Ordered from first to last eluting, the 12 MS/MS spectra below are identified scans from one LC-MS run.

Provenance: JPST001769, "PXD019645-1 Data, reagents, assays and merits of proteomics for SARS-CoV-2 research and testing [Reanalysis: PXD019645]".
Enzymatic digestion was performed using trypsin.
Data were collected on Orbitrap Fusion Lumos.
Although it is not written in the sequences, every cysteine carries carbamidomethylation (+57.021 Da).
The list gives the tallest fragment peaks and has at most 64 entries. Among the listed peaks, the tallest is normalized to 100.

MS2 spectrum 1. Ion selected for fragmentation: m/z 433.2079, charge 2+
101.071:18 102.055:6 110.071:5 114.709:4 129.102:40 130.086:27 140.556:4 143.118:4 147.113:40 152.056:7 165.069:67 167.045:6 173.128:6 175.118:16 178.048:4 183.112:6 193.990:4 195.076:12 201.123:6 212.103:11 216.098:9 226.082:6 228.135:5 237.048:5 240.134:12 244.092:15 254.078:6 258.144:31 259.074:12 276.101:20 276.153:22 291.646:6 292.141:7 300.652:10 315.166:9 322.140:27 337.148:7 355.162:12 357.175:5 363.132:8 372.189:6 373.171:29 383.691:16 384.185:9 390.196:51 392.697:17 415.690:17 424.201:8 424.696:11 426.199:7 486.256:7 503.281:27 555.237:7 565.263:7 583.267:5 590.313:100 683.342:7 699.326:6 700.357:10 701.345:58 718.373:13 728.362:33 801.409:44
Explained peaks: 101.07 immonium Q, 102.06 immonium E, 129.10 y1-H2O, 130.09 y1-NH3, 147.11 y1, 173.13 SL-CO internal, 183.11 SL-H2O internal, 201.12 SL internal, 212.10 b2-CH4SO, 216.10 QS internal, 226.08 NE-H2O internal, 228.14 LN internal, 244.09 NE internal, 258.14 y2-H2O, 259.07 b2-NH3, 276.10 b2, 276.15 y2, 315.17 SLN internal, 357.18 LNE internal, 363.13 b3, 372.19 y3-H2O, 373.17 y3-NH3, 390.20 y3, 424.20 prec-H2O^2, 424.70 prec-NH3^2, 486.26 y4-NH3, 503.28 y4, 590.31 y5, 700.36 y6-H2O, 701.35 y6-NH3, 718.37 y6
Potential peptides:
1. M(ox)QSLNEK: confident
Elemental formula: C34H60N10O14S; Mass error: +0.1 ppm; Backbone bonds with an ion: 6 of 6; Stretches of unproven order: none

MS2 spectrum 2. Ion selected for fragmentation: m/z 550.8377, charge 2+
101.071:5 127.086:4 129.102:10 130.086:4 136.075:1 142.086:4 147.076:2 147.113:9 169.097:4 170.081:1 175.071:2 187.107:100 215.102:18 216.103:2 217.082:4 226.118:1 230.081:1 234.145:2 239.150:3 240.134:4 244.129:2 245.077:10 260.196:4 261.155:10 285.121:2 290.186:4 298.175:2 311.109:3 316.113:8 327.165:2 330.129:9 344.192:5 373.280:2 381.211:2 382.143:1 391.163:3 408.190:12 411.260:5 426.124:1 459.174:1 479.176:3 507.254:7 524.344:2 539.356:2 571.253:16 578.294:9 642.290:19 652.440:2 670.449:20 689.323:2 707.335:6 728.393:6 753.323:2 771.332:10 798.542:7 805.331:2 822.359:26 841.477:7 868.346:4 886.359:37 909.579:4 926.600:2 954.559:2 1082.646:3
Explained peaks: 101.07 immonium Q, 129.10 y1-H2O, 130.09 y1-NH3, 147.08 a2, 147.11 y1, 175.07 b2, 260.20 y2, 285.12 b3-H2O, 373.28 y3, 652.44 y6-H2O, 670.45 y6, 728.39 b7, 798.54 y7, 841.48 b8, 909.58 y8-NH3, 926.60 y8, 954.56 b9
Potential peptides:
1. SSQKPTVLIK: confident
Elemental formula: C49H89N13O15; Mass error: +0.7 ppm; Backbone bonds with an ion: 6 of 9; Stretches of unproven order: P5-V7

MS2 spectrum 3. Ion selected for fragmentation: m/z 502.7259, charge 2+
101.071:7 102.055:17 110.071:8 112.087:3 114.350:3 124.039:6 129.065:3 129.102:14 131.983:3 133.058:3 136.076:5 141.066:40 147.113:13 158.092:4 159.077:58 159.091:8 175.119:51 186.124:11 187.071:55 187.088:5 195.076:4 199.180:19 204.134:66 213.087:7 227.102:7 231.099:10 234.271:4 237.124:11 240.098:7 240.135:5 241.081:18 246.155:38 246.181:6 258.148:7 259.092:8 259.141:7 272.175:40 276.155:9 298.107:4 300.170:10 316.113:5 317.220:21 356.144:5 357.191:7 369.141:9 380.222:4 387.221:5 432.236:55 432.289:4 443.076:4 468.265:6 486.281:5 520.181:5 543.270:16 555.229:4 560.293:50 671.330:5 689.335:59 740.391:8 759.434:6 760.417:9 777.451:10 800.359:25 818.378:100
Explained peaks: 101.07 immonium Q, 102.06 immonium E, 112.09 immonium R-NH3, 158.09 y1-NH3, 159.08 a2, 159.09 immonium W, 175.12 y1, 187.07 b2, 231.10 EE-CO internal, 241.08 EE-H2O internal, 246.16 y2, 259.09 EE internal, 298.11 b3-H2O, 316.11 b3, 432.24 y3, 543.27 y4-NH3, 560.29 y4, 671.33 y5-H2O, 689.34 y5, 818.38 y6
Potential peptides:
1. GEEEQWAR: confident
Elemental formula: C42H61N13O16; Mass error: +1.3 ppm; Backbone bonds with an ion: 6 of 7; Stretches of unproven order: G1-E2

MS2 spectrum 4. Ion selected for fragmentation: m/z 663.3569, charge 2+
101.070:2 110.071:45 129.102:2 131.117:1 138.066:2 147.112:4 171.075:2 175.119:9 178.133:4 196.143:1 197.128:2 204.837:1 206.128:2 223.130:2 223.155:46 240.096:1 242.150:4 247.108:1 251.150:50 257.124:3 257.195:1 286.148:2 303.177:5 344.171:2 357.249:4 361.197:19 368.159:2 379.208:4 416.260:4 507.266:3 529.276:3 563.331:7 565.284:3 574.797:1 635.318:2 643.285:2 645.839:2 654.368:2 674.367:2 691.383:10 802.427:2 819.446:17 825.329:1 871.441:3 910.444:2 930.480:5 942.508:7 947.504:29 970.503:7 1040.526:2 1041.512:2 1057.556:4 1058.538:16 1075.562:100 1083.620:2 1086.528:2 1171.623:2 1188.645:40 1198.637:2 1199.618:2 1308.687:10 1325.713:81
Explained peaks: 101.07 immonium Q, 110.07 immonium H, 175.12 y1, 223.16 a2, 242.15 LQ internal, 251.15 b2, 257.12 QQ internal, 286.15 y2-NH3, 303.18 y2, 361.20 b3-H2O, 379.21 b3, 416.26 y3, 507.27 b4, 563.33 y4, 674.37 y5-NH3, 691.38 y5, 819.45 y6, 910.44 b7, 930.48 y7-NH3, 947.50 y7, 1058.54 y8-NH3, 1075.56 y8, 1171.62 y9-NH3, 1188.65 y9, 1325.71 prec
Potential peptides:
1. HLQQQQFLQR: confident
Elemental formula: C58H92N20O16; Mass error: -0.6 ppm; Backbone bonds with an ion: 9 of 9; Stretches of unproven order: none

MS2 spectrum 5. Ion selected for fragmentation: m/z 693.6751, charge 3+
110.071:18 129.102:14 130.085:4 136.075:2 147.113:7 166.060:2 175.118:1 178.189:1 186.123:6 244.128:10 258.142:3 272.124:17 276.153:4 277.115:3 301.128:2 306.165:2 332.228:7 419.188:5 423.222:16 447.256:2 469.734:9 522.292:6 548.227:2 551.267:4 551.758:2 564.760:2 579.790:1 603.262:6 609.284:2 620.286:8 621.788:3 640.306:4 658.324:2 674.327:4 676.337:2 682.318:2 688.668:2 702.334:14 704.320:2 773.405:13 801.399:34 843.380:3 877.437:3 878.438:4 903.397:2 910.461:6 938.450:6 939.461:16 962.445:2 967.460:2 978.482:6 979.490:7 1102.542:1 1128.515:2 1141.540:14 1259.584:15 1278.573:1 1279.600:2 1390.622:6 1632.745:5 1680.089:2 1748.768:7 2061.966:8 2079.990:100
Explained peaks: 110.07 immonium H, 129.10 y1-H2O, 130.09 y1-NH3, 136.08 immonium Y, 147.11 y1, 332.23 y3, 447.26 y4, 469.73 b8^2, 551.27 b9^2, 603.26 b5, 621.79 b11-NH3^2, 702.33 b6, 773.41 a7, 801.40 b7, 877.44 y8, 910.46 a8, 938.45 b8, 978.48 y9, 979.49 y9+i, 1141.54 y10, 1259.58 b11, 1390.62 b12, 1632.75 b14
Potential peptides:
1. RGQTCVVHYTGMLEDGKK: confident
Elemental formula: C87H143N27O28S2; Mass error: -0.1 ppm; Backbone bonds with an ion: 11 of 17; Stretches of unproven order: R1-C5, L13-E14, G16-K17

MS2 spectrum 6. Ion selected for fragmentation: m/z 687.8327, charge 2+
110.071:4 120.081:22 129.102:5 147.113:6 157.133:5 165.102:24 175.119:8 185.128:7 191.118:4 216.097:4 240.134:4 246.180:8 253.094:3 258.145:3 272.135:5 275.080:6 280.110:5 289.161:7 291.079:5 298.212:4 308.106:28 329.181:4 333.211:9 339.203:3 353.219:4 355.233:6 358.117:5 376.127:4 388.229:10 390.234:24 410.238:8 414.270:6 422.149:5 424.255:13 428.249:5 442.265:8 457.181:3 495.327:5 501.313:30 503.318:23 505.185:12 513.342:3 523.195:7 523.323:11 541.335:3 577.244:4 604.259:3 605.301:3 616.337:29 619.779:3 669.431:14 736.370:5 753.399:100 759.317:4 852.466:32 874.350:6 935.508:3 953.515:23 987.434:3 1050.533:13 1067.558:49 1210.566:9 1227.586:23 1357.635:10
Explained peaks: 110.07 immonium H, 120.08 immonium F, 175.12 y1, 216.10 NT internal, 253.09 HD internal, 272.14 y2-NH3, 275.08 CN internal, 280.11 a2, 289.16 y2, 308.11 b2, 358.12 CNT-H2O internal, 376.13 CNT internal, 388.23 y3, 422.15 b3, 501.31 y4, 505.19 b4-H2O, 523.20 b4, 604.26 b5-H2O, 616.34 y5, 736.37 y6-NH3, 753.40 y6, 759.32 b6, 852.47 y7, 874.35 b7, 935.51 y8-H2O, 953.52 y8, 987.43 b8, 1050.53 y9-NH3, 1067.56 y9, 1210.57 y10-NH3, 1227.59 y10
Potential peptides:
1. FCNTVHDIVNR: confident
Elemental formula: C58H91N19O18S; Mass error: -0.1 ppm; Backbone bonds with an ion: 10 of 10; Stretches of unproven order: none

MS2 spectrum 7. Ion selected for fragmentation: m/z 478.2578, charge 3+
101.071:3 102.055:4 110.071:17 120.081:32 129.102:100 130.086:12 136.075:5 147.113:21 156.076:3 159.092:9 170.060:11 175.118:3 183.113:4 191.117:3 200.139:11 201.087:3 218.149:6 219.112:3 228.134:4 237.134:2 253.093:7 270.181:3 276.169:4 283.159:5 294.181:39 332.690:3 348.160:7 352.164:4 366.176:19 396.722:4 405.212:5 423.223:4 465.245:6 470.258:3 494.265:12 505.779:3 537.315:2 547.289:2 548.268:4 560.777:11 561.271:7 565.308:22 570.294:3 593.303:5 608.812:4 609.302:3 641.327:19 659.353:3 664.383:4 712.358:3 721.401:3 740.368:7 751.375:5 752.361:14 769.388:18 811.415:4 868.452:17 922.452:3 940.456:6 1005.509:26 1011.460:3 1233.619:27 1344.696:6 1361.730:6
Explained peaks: 101.07 immonium Q, 102.06 immonium E, 110.07 immonium H, 120.08 immonium F, 129.10 y1-H2O, 130.09 y1-NH3, 147.11 y1, 183.11 b2-NH3, 191.12 FA-CO internal, 200.14 b2, 201.09 AE internal, 219.11 FA internal, 228.13 VQ internal, 237.13 HV internal, 253.09 DH internal, 276.17 y2-H2O, 283.16 b5^2, 294.18 y2, 332.69 b6^2, 366.18 LDH internal, 396.72 b7^2, 405.21 y3-H2O, 423.22 y3, 465.25 LDHV internal, 470.26 b8^2, 494.27 y4, 505.78 b9^2, 537.32 a5, 547.29 b5-H2O, 560.78 y9^2, 565.31 b5, 570.29 b10^2, 608.81 y10-NH3^2, 641.33 y5, 664.38 b6, 751.38 y6-H2O, 752.36 y6-NH3, 769.39 y6, 868.45 y7, 1005.51 y8, 1233.62 y10, 1344.70 y11-NH3, 1361.73 y11
Potential peptides:
1. AKLDHVQFAEFK: confident
Elemental formula: C67H101N17O18; Mass error: +0.4 ppm; Backbone bonds with an ion: 11 of 11; Stretches of unproven order: none

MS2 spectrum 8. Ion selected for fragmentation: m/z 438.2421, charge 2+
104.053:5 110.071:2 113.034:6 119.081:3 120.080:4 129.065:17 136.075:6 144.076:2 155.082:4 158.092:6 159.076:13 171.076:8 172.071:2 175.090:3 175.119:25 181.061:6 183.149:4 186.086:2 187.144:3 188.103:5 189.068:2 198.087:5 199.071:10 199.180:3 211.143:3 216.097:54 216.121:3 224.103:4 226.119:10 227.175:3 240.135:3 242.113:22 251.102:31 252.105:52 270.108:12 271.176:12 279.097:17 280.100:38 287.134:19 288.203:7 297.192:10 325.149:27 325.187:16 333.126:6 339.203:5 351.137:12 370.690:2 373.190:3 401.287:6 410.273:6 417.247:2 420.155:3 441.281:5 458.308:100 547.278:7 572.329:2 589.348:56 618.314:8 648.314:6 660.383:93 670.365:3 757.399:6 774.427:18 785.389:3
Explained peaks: 104.05 immonium M, 158.09 y1-NH3, 175.12 y1, 186.09 NA internal, 188.10 a2, 189.07 MG internal, 198.09 b2-H2O, 199.07 b2-NH3, 199.18 LI-CO internal, 216.10 b2, 227.18 LI internal, 270.11 b3-NH3, 271.18 y2-NH3, 287.13 b3, 288.20 y2, 373.19 AMGL internal, 401.29 y3, 441.28 y4-NH3, 458.31 y4, 589.35 y5, 660.38 y6, 757.40 y7-NH3, 774.43 y7
Potential peptides:
1. TNAMGLIR: confident
Elemental formula: C36H66N12O11S; Mass error: +0.2 ppm; Backbone bonds with an ion: 7 of 7; Stretches of unproven order: none

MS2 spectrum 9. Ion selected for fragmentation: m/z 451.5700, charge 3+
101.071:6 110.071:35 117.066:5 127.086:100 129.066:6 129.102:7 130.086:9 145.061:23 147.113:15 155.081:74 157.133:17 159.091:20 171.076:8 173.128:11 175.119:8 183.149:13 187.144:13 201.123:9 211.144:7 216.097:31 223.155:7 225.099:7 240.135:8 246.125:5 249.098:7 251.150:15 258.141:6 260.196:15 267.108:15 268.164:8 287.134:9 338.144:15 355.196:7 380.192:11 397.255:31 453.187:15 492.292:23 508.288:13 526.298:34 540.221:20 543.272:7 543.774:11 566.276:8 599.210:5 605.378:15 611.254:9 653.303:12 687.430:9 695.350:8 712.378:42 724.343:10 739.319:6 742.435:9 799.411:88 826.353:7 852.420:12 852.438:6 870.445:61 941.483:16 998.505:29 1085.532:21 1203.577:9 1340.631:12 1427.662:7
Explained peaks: 101.07 GA-CO internal, 110.07 immonium H, 117.07 SG-CO internal, 127.09 a2, 129.07 GA internal, 129.10 y1-H2O, 130.09 y1-NH3, 145.06 SG internal, 147.11 y1, 155.08 b2, 159.09 immonium W, 173.13 LS-CO internal, 183.15 PL-CO internal, 201.12 LS internal, 211.14 PL internal, 216.10 SGA internal, 223.16 HI-CO internal, 249.10 EH-H2O internal, 251.15 HI internal, 260.20 y2, 267.11 EH internal, 268.16 b3, 287.13 SGAA internal, 355.20 b4, 380.19 EHI internal, 397.26 y3, 453.19 WEH internal, 508.29 y4-H2O, 526.30 y4, 540.22 SWEH internal, 543.27 y10^2, 695.35 y5-NH3, 712.38 y5, 799.41 y6, 852.44 y7-H2O, 870.45 y7, 941.48 y8, 998.51 y9, 1085.53 y10
Potential peptides:
1. GPLSGAASWEHIK: confident
Elemental formula: C61H93N17O18; Mass error: -0.2 ppm; Backbone bonds with an ion: 11 of 12; Stretches of unproven order: G1-P2

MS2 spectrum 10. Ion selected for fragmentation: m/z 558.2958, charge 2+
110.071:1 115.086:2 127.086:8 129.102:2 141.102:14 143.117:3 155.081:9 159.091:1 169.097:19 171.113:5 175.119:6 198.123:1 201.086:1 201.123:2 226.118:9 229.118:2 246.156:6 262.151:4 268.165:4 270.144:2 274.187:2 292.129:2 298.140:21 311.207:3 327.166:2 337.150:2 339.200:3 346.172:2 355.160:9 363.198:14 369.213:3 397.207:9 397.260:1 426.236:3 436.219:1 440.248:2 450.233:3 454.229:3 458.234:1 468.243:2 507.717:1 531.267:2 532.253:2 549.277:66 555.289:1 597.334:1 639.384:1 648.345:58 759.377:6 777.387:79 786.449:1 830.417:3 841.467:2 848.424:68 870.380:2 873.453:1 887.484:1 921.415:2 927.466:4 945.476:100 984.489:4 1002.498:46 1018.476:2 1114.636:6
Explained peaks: 127.09 GP-CO internal, 141.10 PA-CO internal, 143.12 a2, 155.08 GP internal, 159.09 immonium W, 169.10 PA internal, 171.11 b2, 175.12 y1, 201.09 AE internal, 201.12 EV-CO internal, 226.12 GPA internal, 229.12 EV internal, 262.15 y2, 268.17 b3, 298.14 PAE internal, 311.21 a4, 339.20 b4, 346.17 y3-NH3, 355.16 GPAE internal, 363.20 y3, 397.21 PAEV internal, 440.25 a5, 450.23 b5-H2O, 468.24 b5, 531.27 y4-H2O, 532.25 y4-NH3, 549.28 y4, 648.35 y5, 759.38 y6-H2O, 777.39 y6, 830.42 y7-H2O, 848.42 y7, 927.47 y8-H2O, 945.48 y8, 984.49 y9-H2O, 1002.50 y9
Potential peptides:
1. LGPAEVWTSR: confident
Elemental formula: C50H78N14O15; Mass error: -0.1 ppm; Backbone bonds with an ion: 9 of 9; Stretches of unproven order: none

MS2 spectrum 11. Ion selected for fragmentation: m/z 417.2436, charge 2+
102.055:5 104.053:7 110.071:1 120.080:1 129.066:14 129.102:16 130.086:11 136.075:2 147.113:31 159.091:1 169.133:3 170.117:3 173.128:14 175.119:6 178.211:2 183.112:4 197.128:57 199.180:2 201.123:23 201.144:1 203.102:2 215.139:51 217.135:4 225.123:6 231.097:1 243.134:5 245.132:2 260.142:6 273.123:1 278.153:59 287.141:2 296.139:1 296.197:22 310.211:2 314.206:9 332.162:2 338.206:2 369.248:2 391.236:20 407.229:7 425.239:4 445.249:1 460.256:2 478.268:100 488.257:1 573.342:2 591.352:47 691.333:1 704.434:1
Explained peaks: 102.06 a1, 104.05 immonium M, 129.10 y1-H2O, 130.09 y1-NH3, 147.11 y1, 173.13 IS-CO internal, 183.11 IS-H2O internal, 201.12 IS internal, 215.14 a2, 217.14 LM-CO internal, 225.12 b2-H2O, 243.13 b2, 245.13 LM internal, 260.14 y2-H2O, 278.15 y2, 296.20 IIS-H2O internal, 314.21 IIS internal, 332.16 SLM internal, 338.21 b3-H2O, 391.24 y3, 425.24 b4-H2O, 445.25 ISLM internal, 460.26 y4-H2O, 478.27 y4, 573.34 y5-H2O, 591.35 y5, 704.43 y6
Potential peptides:
1. EIISLMK: confident
Elemental formula: C37H68N8O11S; Mass error: -0.2 ppm; Backbone bonds with an ion: 6 of 6; Stretches of unproven order: none

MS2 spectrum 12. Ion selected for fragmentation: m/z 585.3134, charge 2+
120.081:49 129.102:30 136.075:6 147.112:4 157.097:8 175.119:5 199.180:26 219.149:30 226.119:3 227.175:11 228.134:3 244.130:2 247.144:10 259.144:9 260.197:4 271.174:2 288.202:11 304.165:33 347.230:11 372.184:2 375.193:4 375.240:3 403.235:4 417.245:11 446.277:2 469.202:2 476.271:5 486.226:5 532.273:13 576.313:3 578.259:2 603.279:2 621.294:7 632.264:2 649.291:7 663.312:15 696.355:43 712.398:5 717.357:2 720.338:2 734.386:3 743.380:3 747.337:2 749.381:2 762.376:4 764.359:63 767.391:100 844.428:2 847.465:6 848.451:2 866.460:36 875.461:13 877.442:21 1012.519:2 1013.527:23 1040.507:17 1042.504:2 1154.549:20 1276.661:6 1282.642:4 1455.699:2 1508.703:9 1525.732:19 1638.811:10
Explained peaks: 120.08 immonium F, 129.10 a2, 136.08 immonium Y, 147.11 y1, 157.10 b2, 219.15 VF-CO internal, 228.13 VAG internal, 247.14 VF internal, 260.20 y2, 304.17 b3, 347.23 y3, 375.19 y7-H2O^2, 375.24 a4, 403.24 b4, 476.27 y4, 576.31 prec-H2O^2, 696.36 y6, 749.38 y7-H2O, 767.39 y7, 848.45 y8-H2O, 866.46 y8, 1013.53 y9
Potential peptides:
1. GVFVAGYESLK: confident
Elemental formula: C55H84N12O16; Mass error: -0.5 ppm; Backbone bonds with an ion: 8 of 10; Stretches of unproven order: G1-V2, G6-Y7